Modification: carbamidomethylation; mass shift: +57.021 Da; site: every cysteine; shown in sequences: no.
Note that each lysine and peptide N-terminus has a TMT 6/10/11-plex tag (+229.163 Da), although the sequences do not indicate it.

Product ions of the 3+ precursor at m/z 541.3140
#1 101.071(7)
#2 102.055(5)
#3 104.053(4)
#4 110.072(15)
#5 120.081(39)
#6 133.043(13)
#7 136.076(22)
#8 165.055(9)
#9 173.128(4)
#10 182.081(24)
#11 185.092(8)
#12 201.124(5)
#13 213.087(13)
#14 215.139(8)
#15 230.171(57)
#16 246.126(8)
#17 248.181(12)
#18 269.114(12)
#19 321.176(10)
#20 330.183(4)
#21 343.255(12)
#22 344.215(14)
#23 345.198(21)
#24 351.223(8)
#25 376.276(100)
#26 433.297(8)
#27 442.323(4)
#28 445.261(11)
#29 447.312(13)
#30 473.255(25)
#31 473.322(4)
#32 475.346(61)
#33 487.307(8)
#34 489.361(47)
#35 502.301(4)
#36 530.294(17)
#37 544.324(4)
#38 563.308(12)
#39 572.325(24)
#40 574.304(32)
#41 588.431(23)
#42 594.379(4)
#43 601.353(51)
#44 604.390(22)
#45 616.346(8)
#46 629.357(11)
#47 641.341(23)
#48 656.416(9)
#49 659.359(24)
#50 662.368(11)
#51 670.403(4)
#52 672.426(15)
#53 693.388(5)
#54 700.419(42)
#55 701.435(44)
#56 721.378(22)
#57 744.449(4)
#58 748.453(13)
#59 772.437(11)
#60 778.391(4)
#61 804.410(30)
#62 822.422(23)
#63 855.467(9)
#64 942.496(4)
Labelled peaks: y1+ 376.276, y2+ 489.361, y3+ 604.390, y4+ 701.435, y4++ 351.223, b1+ 344.215, b2+ 445.261, b3+ 574.304, b4+ 721.378, b5+ 822.422, b5-H2O+ 804.410, imm E 102.055, imm F 120.081, cleaved tag 230.171
Assignment: NTEFTVPDLK
Conf.: very strong, 99%
PTMs: only the fixed ones
Elemental formula: C68[13C]8H122N14[15N]2O22
Monoisotopic mass: 1620.9129 Da
Bonds covered: 9 of 9
Protein: Titin (TTN, Q8WZ42)
Residues: 30326-30335
Species: Homo sapiens
Residues the ladder does not order: none

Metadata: Organism of origin: Homo sapiens. Conditions of this sample: run type: fraction series; material: synovial tissue; mixed groups: rheumatoid arthritis pools and osteoarthritis pools; extract: high pH reversed-phase peptide fraction. Protease used: trypsin. Instrument and fragmentation method: Q Exactive, HCD.